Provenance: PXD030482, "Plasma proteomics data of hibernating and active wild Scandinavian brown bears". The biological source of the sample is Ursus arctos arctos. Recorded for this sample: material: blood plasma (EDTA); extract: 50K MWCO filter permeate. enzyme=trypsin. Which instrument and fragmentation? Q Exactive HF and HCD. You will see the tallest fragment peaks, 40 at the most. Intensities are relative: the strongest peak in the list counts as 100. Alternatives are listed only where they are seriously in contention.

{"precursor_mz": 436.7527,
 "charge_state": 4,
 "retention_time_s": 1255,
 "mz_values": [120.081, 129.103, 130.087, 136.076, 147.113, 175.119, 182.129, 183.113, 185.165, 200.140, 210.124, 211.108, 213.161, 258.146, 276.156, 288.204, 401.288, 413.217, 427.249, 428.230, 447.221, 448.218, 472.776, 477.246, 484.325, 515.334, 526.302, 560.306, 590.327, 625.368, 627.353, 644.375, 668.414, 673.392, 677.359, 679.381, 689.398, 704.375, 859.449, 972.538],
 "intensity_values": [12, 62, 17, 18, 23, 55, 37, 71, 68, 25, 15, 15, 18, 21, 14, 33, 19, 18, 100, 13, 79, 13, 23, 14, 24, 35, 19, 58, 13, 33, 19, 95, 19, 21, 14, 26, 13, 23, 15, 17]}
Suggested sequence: LVTSKGDKELLIGNEK - probable, 90%
Molecular formula: C76H134N20O26; Monoisotopic mass: 1742.9778 Da; Error: +2.2 ppm; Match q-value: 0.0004; Neutral mass: 1742.982 Da; Residues the ladder does not order: L1-V2, T3-L10, G13-N14
Peak identities: 147.11 [y1] | 276.16 [y2] | 447.22 [y4] | 560.31 [y5] | 673.39 [y6] | 213.16 [b2] | 129.10 [y1-H2O] | 130.09 [y1-NH3] | 258.15 [y2-H2O] | 185.17 [a2]